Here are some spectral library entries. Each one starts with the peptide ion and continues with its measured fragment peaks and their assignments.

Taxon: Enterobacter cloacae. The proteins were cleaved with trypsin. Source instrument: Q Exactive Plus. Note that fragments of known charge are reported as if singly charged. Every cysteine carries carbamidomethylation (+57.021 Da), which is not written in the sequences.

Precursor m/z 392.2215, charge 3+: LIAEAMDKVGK
84.045 27 imm E-H2O
84.082 74 imm K-NH3
86.097 999 imm L/I
87.056 13
102.056 92 imm E
104.054 34 imm M
110.072 35
113.133 14
120.081 74
127.087 27
129.103 131 y_1-H2O+
130.087 35 y_1-NH3+
136.076 13
143.119 14
147.114 50 y_1+
149.024 894
155.082 74
157.134 69 int IA-CO
167.035 232
173.093 291 int AE-CO
175.090 23
175.120 35
185.129 60 int IA
199.181 388 a_2+
201.088 250 int AE
204.135 62 y_2+
211.109 14
226.120 27
227.177 49 b_2+
244.130 58 int DK
272.125 70 int AEA
279.160 72
303.204 52 y_3+
318.112 14 int AMD
339.185 14 y_6++
343.199 15 int DKV
357.251 13
375.169 16 int MDK
382.689 22
431.298 66 y_4+
446.203 24
456.226 16
472.292 27
474.237 20 int MDKV
517.278 13
524.273 21
527.268 21
545.277 53
546.333 99 y_5+
559.315 18
563.264 17
602.294 13
623.342 84
638.363 41
656.304 17
677.367 128 y_6+
682.390 39
737.362 18
745.351 17
748.404 379 y_7+
859.427 13
859.437 137 y_8-H2O+
877.448 92 y_8+
948.484 130 y_9+
Match probability: 0.99